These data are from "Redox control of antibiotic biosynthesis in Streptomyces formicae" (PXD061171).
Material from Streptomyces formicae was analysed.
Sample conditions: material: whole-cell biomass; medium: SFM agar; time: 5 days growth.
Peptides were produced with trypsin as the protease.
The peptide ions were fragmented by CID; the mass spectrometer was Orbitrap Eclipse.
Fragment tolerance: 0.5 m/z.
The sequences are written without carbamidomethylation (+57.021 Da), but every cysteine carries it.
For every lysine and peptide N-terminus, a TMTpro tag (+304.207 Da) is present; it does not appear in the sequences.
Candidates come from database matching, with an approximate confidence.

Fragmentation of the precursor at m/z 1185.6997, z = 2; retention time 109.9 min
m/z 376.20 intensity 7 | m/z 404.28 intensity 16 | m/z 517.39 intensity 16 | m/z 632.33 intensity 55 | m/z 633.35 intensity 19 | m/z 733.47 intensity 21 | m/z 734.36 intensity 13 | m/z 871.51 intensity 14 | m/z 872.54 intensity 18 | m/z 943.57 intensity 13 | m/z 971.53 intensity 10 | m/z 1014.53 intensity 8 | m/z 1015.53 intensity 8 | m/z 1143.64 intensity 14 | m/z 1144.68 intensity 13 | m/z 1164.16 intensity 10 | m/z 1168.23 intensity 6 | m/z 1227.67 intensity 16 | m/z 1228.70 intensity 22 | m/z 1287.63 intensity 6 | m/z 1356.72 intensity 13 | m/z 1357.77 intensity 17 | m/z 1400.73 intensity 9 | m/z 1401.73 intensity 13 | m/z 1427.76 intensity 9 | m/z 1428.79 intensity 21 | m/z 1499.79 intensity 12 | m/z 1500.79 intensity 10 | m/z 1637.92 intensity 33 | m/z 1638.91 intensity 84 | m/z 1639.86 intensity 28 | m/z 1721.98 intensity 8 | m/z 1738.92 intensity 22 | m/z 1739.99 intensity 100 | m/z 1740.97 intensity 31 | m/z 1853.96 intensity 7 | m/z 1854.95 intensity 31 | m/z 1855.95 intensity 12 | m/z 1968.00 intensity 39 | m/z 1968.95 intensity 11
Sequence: VIDTPLAESGIVGTAIGLALR
P(correct): 99%
Modifications: only the fixed ones
Molecular formula: C100[13C]7H185N25[15N]2O32
Mass error: -0.3 ppm
Backbone bonds with an ion: 10 of 20
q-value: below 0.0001
Measured neutral mass: 2369.385 Da
Order not fixed by the main ion series: P5-L6, S9-G10, G13-R21
Matched peaks:
632.33	b3
1637.92	y17
1738.92	y18
733.47	b4
633.35	b3 M+1
517.39	b2
1227.67	y13
404.28	b1
1143.64	b8
871.51	y9
1356.72	y14
943.57	b6
1499.79	b12
1500.79	b12 M+1
1400.73	b11
1427.76	y15
1721.98	y18-NH3
1014.53	b7
1853.96	y19
376.20	a1
1287.63	b10